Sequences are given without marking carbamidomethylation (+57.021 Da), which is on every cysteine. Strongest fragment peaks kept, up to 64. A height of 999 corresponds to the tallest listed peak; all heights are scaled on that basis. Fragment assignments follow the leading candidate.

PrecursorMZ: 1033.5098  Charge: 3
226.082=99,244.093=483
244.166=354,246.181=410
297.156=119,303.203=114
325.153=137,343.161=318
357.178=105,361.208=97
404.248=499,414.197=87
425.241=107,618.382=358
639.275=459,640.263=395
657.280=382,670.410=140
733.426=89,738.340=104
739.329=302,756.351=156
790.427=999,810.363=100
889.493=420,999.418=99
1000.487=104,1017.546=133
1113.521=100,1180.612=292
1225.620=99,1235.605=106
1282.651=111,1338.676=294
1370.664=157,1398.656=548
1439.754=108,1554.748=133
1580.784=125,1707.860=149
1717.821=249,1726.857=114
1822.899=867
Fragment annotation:
m/z 303.203: y3 +VGK
m/z 404.248: y4 +T
m/z 618.382: y6 +TL
m/z 790.427: y8 +GD
m/z 889.493: y9 +V
m/z 1017.546: y10 +Q
m/z 1180.612: y11 +Y
m/z 1338.676: y13 +GT
m/z 1439.754: y14 +T
m/z 1554.748: y15 +D
m/z 1717.821: y16 +Y
m/z 244.093: b2 +EN
m/z 343.161: b3 +V
m/z 657.280: b6 +ENA
m/z 756.351: b7 +V
m/z 999.418: b10 +AGD
m/z 1225.620: b12 +II
m/z 1282.651: b13 +G
m/z 226.082: b2-H2O
m/z 325.153: b3-H2O
m/z 639.275: b6-H2O
m/z 640.263: b6-NH3
m/z 738.340: b7-H2O
m/z 739.329: b7-NH3
m/z 810.363: b8-NH3
m/z 414.197: VENA internal
Peptide: ENVENAVAGDIIGVYDTGTYQVGDTLTVGK
Confidence: 99%
Alternatives: nothing close
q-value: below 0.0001 | Organism: Streptococcus mutans | Stretches of unproven order: E1-N2, E4-A6, A8-D10, G18-T19, G23-D24, T25-L26, V28-K30

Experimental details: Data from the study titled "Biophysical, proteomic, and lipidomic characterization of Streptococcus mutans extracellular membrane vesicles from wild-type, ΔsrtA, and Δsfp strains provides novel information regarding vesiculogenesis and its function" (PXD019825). Sample origin: Streptococcus mutans serotype C. Cleaved with trypsin. The instrument was Q Exactive HF.